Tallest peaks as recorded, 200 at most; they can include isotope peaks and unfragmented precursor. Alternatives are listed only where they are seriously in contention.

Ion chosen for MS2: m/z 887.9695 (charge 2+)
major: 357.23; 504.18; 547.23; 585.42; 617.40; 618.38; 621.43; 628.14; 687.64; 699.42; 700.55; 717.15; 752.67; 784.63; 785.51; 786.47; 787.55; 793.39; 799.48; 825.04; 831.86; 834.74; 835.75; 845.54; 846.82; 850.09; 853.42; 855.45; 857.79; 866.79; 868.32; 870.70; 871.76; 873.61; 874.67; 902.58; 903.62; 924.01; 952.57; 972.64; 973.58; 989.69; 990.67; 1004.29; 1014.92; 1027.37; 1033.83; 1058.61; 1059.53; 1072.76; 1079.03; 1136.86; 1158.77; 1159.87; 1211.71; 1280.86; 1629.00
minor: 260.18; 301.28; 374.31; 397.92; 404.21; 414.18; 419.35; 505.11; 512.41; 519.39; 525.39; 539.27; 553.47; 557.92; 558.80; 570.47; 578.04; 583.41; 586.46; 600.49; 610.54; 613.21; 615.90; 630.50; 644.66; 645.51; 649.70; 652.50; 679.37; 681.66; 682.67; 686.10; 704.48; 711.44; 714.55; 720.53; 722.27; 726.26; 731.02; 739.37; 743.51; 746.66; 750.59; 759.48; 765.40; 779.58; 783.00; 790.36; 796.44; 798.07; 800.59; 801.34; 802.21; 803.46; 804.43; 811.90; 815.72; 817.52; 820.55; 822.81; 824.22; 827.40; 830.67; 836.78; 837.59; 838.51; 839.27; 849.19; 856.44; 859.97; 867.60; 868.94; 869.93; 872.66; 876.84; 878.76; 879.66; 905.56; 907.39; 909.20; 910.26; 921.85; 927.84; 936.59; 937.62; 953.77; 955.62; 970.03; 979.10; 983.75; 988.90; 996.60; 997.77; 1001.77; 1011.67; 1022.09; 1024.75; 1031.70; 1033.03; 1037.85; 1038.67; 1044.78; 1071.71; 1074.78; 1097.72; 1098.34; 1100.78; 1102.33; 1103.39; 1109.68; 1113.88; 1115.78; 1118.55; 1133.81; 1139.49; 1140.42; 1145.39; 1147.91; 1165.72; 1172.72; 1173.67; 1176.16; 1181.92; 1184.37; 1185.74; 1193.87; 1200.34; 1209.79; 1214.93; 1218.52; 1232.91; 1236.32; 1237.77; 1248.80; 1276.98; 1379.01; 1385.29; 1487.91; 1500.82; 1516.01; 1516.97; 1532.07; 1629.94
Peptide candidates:
1. [+43.0058]-NGAAFISVVSSNPDLLK (prob. 0.90)
Mods: carbamylation on the N-terminus
Formula: C78H127N21O26
Precursor mass error: -0.9 ppm
Matched intensity: 29%
Bonds covered: 10 of 16
Ions assigned: b4 at 357.23, b5 at 504.18, b5 iso1 at 505.11, y5 at 585.42, y5 iso1 at 586.46, b6 at 617.40, b6 iso1 at 618.38, y6 at 699.42, y6 iso1 at 700.55, b7 at 704.48, b8-H2O at 785.51, y7 at 786.47, y7 iso1 at 787.55, b8 at 803.46, y8 at 873.61, y8 iso1 at 874.67, b9 at 902.58, b9 iso1 at 903.62, y9-NH3 at 955.62, y9 at 972.64, b10 at 989.69, b10 iso1 at 990.67, b11-H2O at 1058.61, y10 at 1071.71, y11 at 1158.77, b12-H2O at 1172.72, b12-NH3 at 1173.67, b16 at 1629.00, b16 iso1 at 1629.94

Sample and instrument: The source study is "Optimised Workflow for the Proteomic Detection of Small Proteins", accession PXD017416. The sample material stems from Bacillus subtilis subsp. subtilis str. 168. Proteins were digested with trypsin. The data were collected using CID fragmentation. Fragment tolerance: 0.5 m/z.